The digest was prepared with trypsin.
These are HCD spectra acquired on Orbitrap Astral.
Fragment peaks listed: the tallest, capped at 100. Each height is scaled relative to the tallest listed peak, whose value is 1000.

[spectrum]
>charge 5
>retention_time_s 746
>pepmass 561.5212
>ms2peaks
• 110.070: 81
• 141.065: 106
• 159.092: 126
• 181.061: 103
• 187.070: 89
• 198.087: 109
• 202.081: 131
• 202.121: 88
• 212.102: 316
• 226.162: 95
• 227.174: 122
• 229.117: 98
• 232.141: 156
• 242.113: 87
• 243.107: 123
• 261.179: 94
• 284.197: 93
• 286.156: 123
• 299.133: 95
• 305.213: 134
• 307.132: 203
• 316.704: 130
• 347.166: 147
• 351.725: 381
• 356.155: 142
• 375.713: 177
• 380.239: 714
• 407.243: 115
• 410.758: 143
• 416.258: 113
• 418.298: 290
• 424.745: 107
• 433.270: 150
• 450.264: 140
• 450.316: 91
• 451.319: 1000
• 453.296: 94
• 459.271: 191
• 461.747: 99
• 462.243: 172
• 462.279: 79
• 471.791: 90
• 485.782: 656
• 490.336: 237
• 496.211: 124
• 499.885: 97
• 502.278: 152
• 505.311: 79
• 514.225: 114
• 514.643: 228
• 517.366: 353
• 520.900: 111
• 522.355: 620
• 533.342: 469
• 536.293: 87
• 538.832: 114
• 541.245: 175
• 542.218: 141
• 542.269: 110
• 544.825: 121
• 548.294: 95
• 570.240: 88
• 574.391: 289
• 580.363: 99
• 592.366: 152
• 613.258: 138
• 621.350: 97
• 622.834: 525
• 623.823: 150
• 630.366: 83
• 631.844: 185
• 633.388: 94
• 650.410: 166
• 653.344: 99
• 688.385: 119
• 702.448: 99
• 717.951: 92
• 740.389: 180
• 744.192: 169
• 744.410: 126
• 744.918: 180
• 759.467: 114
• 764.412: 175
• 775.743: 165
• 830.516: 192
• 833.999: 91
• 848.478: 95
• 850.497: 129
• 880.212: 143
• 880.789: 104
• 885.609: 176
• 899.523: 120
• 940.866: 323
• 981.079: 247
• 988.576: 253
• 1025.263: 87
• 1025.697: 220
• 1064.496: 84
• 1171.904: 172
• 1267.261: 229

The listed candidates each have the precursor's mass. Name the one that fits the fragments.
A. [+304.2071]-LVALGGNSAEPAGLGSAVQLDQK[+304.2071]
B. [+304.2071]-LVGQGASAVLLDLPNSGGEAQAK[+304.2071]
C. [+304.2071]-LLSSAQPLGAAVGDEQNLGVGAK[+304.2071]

B

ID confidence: confident, 99%
Labelled peaks:
* 202.081 = internal SGG
* 226.162 = y1^2
* 243.107 = internal GQG
* 284.197 = internal AVL
* 299.133 = internal PNS
* 305.213 = whole tag
* 356.155 = internal PNSG
* 418.298 = b1
* 451.319 = y1
* 517.366 = b2
* 522.355 = y2
* 542.218 = internal PNSGGE
* 574.391 = b3
* 622.834 = y10-18^2
* 631.844 = y10^2
* 633.388 = y3-17
* 650.410 = y3
* 688.385 = y11^2
* 702.448 = b4
* 759.467 = b5
* 830.516 = b6
* 850.497 = y5
* 899.523 = b7-18
* 988.576 = b8